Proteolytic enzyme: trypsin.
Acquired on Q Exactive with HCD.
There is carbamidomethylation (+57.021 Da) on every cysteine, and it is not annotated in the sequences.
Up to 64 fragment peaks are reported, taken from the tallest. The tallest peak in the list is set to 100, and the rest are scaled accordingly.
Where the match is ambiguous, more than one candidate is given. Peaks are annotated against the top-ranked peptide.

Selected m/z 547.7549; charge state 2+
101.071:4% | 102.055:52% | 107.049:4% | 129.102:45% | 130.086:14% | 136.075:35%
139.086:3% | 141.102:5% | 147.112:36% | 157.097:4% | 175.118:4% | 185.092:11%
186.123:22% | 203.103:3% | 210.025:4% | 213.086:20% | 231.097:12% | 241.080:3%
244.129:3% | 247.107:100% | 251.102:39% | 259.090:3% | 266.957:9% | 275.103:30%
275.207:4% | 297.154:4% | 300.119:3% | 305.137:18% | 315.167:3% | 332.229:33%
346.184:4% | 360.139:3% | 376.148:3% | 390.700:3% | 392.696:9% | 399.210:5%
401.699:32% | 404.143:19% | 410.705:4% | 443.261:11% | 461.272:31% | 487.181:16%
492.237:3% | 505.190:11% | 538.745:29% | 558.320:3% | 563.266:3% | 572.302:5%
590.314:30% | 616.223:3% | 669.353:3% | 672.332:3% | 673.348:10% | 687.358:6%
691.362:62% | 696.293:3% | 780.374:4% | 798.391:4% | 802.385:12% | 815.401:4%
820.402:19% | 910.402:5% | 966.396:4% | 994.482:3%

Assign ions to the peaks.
[(101.07, "immonium Q"), (102.06, "immonium E"), (129.10, "y1-H2O"), (130.09, "y1-NH3"), (136.08, "immonium Y"), (147.11, "y1"), (186.12, "internal-GK"), (203.10, "internal-ET-CO"), (213.09, "internal-ET-H2O"), (231.10, "internal-ET"), (241.08, "internal-EE-H2O"), (247.11, "a2"), (259.09, "internal-EE"), (275.10, "b2"), (275.21, "y2"), (297.15, "internal-EGK-H2O"), (315.17, "internal-EGK"), (332.23, "y3"), (346.18, "y6^2"), (360.14, "internal-ETE"), (376.15, "a3"), (401.70, "y7-H2O^2"), (404.14, "b3"), (410.71, "y7^2"), (443.26, "y4-H2O"), (461.27, "y4"), (487.18, "b4-H2O"), (492.24, "y8^2"), (505.19, "b4"), (538.75, "p-H2O^2"), (572.30, "y5-H2O"), (590.31, "y5"), (616.22, "b5-H2O"), (673.35, "y6-H2O"), (691.36, "y6"), (802.39, "y7-H2O"), (820.40, "y7")]

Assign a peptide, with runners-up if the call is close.
[Gln->pyro-Glu]-QYETEEGKK - 0.99

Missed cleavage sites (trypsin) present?
No cut occurred after K8, so the count is 1.

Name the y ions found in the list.
y1, y2, y3, y4, y5, y6, y7 and y8.

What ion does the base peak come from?
You are looking at a2 at m/z 247.107, which corresponds to the first 2 residues (QY), charge 1+, minus CO.

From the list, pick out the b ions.
b2, b3 and b4.